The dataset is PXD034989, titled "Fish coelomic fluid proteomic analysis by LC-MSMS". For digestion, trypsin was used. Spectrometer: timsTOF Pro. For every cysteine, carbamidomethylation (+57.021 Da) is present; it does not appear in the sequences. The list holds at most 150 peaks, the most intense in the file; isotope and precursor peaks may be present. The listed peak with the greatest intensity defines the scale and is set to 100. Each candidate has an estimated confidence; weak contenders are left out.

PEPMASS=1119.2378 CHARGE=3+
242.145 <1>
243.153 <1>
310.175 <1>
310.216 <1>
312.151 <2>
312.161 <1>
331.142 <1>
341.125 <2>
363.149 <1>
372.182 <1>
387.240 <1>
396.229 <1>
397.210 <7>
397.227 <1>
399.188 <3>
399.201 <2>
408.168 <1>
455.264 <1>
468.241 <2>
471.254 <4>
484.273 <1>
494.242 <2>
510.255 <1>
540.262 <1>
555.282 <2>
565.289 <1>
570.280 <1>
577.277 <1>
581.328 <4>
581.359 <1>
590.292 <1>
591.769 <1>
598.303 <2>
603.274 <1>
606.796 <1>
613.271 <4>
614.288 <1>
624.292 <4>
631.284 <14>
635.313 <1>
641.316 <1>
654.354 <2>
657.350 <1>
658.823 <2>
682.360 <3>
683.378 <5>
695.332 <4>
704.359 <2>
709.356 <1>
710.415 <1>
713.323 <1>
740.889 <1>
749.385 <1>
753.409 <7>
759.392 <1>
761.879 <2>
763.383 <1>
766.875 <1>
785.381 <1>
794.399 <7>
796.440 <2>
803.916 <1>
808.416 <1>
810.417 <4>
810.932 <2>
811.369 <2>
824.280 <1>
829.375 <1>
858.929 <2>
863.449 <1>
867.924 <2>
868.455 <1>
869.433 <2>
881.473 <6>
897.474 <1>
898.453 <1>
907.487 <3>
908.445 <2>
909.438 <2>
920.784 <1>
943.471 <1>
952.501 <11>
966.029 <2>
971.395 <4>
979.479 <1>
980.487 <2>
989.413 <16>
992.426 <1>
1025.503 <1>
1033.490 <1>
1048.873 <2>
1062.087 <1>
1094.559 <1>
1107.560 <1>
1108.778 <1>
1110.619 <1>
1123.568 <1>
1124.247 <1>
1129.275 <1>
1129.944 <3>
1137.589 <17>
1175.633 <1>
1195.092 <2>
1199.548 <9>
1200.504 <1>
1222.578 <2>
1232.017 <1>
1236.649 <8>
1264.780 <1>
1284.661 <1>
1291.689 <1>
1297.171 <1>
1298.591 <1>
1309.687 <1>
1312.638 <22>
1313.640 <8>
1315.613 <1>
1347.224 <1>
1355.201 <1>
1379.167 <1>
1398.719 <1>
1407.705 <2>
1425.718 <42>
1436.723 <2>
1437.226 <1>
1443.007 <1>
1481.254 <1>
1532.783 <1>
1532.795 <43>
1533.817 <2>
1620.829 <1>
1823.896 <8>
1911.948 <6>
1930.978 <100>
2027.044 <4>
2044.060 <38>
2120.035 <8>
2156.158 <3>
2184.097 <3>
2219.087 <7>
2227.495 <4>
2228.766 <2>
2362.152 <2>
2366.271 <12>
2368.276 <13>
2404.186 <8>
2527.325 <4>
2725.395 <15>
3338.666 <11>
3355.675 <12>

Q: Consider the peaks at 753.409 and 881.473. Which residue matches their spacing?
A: Here the gap is 128.064, a match for glutamine (Q) with its residue mass of 128.059.

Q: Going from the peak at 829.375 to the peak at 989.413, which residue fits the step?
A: With a residue mass of 160.031, cysteine (C) with carbamidomethylation matches the gap of 160.038.

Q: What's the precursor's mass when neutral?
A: The neutral mass is 3354.692 Da, from (m/z − 1.00728) × 3.

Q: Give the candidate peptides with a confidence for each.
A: LQQTCPTCPLLLPVDSPQAVNAAQATLASYK (99%)

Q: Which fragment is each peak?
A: 1930.98 y19, 1532.80 y15, 1425.72 b12, 2044.06 y20, 1312.64 b11, 1137.59 y11, 989.41 b8, 2725.40 y26, 631.28 b5, 3355.68 prec, 952.50 y9, 1199.55 b10, 2120.04 b19, 1313.64 b11 isotope, 1236.65 y12, 1823.90 b16, 2404.19 b22, 2219.09 b20, 753.41 y7, 397.21 y3, 881.47 y8, 581.33 y5, 971.40 b8-H2O, 2527.33 y24, 471.25 b4, 2027.04 y20-NH3, 810.42 y16^2, 624.29 internal PVDSPQ, 613.27 b5-H2O, 682.36 internal PTCPLL, 399.19 internal PVDS, 468.24 y4, 858.93 y17-H2O^2, 1407.71 b12-H2O, 867.92 y17^2, 811.37 b7-H2O, 654.35 y13^2, 310.18 y2, 829.38 b7, 1175.63 y23-NH3^2, 863.45 y8-H2O, 242.15 b2

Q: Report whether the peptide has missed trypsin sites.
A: No, none.

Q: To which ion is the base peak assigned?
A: The peak at m/z 1930.978 is the ion y19, which here means the last 19 residues (PVDSPQAVNAAQATLASYK), charge 1+.

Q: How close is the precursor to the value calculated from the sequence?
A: Expected m/z 1119.2390; deviation -1.1 ppm.

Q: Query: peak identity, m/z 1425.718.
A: Ion: b12. m/z: 1425.718. Corresponds to the first 12 residues (LQQTCPTCPLLL), charge 1+.